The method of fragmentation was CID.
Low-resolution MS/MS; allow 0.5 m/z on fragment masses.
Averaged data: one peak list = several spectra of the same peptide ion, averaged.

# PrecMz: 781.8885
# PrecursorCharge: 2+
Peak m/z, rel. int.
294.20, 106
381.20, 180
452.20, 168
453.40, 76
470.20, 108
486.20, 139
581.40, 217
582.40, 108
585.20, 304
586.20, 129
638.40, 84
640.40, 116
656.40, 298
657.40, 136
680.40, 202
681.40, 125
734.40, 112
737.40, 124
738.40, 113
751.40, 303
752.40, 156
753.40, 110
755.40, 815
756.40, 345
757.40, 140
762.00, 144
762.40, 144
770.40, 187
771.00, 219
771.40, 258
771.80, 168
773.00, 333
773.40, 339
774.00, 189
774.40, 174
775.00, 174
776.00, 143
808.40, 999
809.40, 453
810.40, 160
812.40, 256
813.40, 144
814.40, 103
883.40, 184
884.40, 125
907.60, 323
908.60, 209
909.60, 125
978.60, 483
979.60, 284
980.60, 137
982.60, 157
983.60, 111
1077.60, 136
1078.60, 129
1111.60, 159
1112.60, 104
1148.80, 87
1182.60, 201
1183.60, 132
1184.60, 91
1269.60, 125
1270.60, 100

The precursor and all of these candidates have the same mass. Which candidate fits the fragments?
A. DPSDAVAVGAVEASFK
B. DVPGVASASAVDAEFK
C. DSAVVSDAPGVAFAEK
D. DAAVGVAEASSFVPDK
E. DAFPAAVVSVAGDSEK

Answer A: DPSDAVAVGAVEASFK.

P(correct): 0.99
Peaks accounted for:
y2	294.20
y3	381.20
y4	452.20
y5	581.40
y6	680.40
y7	751.40
y8	808.40
y9	907.60
y10	978.60
y11	1077.60
y12	1148.80
b5	486.20
b6	585.20
b7	656.40
b8	755.40
b9	812.40
b10	883.40
b11	982.60
b12	1111.60
b13	1182.60
b14	1269.60
y7-NH3	734.40
b7-H2O	638.40
b8-H2O	737.40
parent-H2O++	773.00
y5 isotope	582.40
b6 isotope	586.20
b7 isotope	657.40
y7 isotope	752.40
b8 isotope	756.40
y8 isotope	809.40
b9 isotope	813.40
b10 isotope	884.40
y9 isotope	908.60
y10 isotope	979.60
b11 isotope	983.60
b12 isotope	1112.60
b13 isotope	1183.60
b14 isotope	1270.60